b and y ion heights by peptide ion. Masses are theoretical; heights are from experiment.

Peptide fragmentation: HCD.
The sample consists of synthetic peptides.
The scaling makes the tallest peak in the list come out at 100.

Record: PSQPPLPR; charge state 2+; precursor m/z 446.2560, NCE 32
• 794.452/32% [y7]
• 707.420/11% [y6]
• 579.361/100% [y5]
• 482.309/25% [y4]
• 410.203/1% [b4]
• 385.256/2% [y3]
• 313.151/6% [b3]
• 290.184/10% [y5++]
• 272.172/10% [y2]
• 241.658/3% [y4++]
• 185.092/6% [b2]
• 175.119/11% [y1]

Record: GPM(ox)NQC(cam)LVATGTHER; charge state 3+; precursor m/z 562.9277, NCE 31
• 1143.557/2% [y10]
• 983.527/6% [y9]
• 916.402/6% [b8]
• 870.443/35% [y8]
• 817.333/27% [b7]
• 771.374/100% [y7]
• 766.851/5% [y13++]
• 704.249/27% [b6]
• 700.337/62% [y6]
• 693.333/7% [y12++]
• 636.312/4% [y11++]
• 599.290/45% [y5]
• 572.282/6% [y10++]
• 544.218/7% [b5]
• 542.268/11% [y4]
• 441.220/10% [y3]
• 435.725/7% [y8++]
• 416.160/5% [b4]
• 386.191/23% [y7++]
• 350.672/15% [y6++]
• 304.162/5% [y2]
• 300.148/6% [y5++]
• 271.638/4% [y4++]
• 221.114/2% [y3++]
• 175.119/11% [y1]
• 155.081/6% [b2]

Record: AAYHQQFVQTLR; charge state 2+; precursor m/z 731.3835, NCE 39
• 1156.622/20% [y9]
• 1019.563/100% [y8]
• 945.458/4% [b8]
• 891.505/79% [y7]
• 846.389/7% [b7]
• 763.446/48% [y6]
• 616.378/22% [y5]
• 578.815/17% [y9++]
• 571.262/9% [b5]
• 517.309/23% [y4]
• 443.204/21% [b4]
• 389.251/14% [y3]
• 306.145/3% [b3]
• 288.203/12% [y2]
• 175.119/89% [y1]
• 143.081/9% [b2]

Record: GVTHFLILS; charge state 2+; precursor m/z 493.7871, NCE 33
• 881.524/4% [b8]
• 768.440/77% [b7]
• 655.356/100% [b6]
• 542.272/35% [b5]
• 395.204/12% [b4]
• 328.182/3% [b6++]
• 219.134/28% [y2]
• 110.071/5% [imm H]
• 106.050/28% [y1]

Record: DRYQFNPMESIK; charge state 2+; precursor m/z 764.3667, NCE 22
• 1381.620/19% [b11]
• 1268.536/16% [b10]
• 1181.504/20% [b9]
• 1052.462/3% [b8]
• 965.476/3% [y8]
• 824.369/28% [b6]
• 710.326/4% [b5]
• 706.853/100% [y11++]
• 704.365/12% [y6]
• 634.772/15% [b10++]
• 591.256/11% [b9++]
• 563.257/3% [b4]
• 476.271/4% [y4]
• 461.214/5% [b7++]
• 347.229/21% [y3]
• 272.135/2% [b2]
• 260.197/4% [y2]
• 147.113/21% [y1]

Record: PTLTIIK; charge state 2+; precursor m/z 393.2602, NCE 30
• 688.460/100% [y6]
• 587.413/51% [y5]
• 526.324/10% [b5]
• 474.329/26% [y4]
• 413.239/32% [b4]
• 373.281/13% [y3]
• 312.192/13% [b3]
• 260.197/46% [y2]
• 199.108/30% [b2]
• 147.113/70% [y1]

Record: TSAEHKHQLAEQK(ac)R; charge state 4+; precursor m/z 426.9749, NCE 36
• 1179.659/3% [y9]
• 1051.564/14% [y8]
• 914.505/15% [y7]
• 786.447/36% [y6]
• 673.363/100% [y5]
• 658.863/8% [y10++]
• 654.321/4% [b6]
• 602.326/100% [y4]
• 590.333/6% [y9++]
• 552.283/3% [b10++]
• 535.281/3% [y13+++]
• 526.286/8% [y8++]
• 516.765/4% [b9++]
• 506.271/3% [y12+++]
• 473.283/99% [y3]
• 460.223/7% [b8++]
• 345.224/80% [y2]
• 260.124/2% [b3]
• 225.126/3% [y5+++]
• 189.087/21% [b2]
• 175.119/73% [y1]
• 173.116/1% [y2++]

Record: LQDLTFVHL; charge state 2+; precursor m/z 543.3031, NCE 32
• 972.515/9% [y8]
• 954.504/4% [b8]
• 844.456/75% [y7]
• 729.429/20% [y6]
• 616.345/33% [y5]
• 515.298/30% [y4]
• 477.756/21% [b8++]
• 368.229/23% [y3]
• 357.177/24% [b3]
• 269.161/100% [y2]
• 242.150/46% [b2]
• 132.102/9% [y1]

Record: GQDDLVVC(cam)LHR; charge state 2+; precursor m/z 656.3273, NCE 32
• 1126.567/47% [y9]
• 1011.540/23% [y8]
• 896.513/29% [y7]
• 783.429/75% [y6]
• 684.361/100% [y5]
• 628.294/3% [b6]
• 585.293/51% [y4]
• 563.787/3% [y9++]
• 529.225/9% [b5]
• 506.274/2% [y8++]
• 448.760/2% [y7++]
• 425.262/11% [y3]
• 416.141/13% [b4]
• 392.218/2% [y6++]
• 342.684/2% [y5++]
• 312.178/15% [y2]
• 301.114/9% [b3]
• 186.087/29% [b2]
• 175.119/20% [y1]